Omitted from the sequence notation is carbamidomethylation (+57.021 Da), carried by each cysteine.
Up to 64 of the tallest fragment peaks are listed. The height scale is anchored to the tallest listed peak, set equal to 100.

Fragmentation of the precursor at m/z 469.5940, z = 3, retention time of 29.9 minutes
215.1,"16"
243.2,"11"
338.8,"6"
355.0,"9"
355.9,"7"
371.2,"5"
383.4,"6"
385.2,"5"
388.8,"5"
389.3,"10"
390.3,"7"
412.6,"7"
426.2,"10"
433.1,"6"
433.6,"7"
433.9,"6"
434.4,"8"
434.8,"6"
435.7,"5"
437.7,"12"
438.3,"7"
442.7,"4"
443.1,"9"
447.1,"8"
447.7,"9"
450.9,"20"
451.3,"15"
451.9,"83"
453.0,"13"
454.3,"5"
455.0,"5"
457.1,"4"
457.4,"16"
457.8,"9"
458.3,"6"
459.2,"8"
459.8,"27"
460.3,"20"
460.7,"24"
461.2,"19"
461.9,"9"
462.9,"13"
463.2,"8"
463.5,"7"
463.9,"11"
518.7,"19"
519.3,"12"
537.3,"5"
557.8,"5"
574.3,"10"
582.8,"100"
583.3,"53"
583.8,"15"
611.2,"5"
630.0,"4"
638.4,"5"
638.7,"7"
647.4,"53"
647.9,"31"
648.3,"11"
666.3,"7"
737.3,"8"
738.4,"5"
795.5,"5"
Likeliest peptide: IEKLKEEFNTR
Estimated probability: 0.99
Alternative assignments: none in contention
Modified residues: none
Monoisotopic mass: 1405.7565 Da
Error: +2.6 ppm
Precursor neutral mass: 1405.760 Da
Stretches of unproven order: L4-E6, F8-R11
Ions assigned: 215.1 [a2], 243.2 [b2], 389.3 [y9^3 or y6-18^2], 518.7 [y8^2], 537.3 [y4], 582.8 [y9^2], 647.4 [y10^2], 666.3 [y5]

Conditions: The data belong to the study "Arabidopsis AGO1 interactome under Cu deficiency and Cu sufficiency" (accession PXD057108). organism=Arabidopsis thaliana. The sample: strain: Col-0; material: seedlings; time: 12 days growth; extract: Strep-Tactin affinity purification of TST-AGO1 complexes. The protein sample was treated with trypsin for digestion. For these measurements the instrument was Orbitrap Fusion and fragmentation was done by CID. Low-resolution MS/MS; allow 0.5 m/z on fragment masses.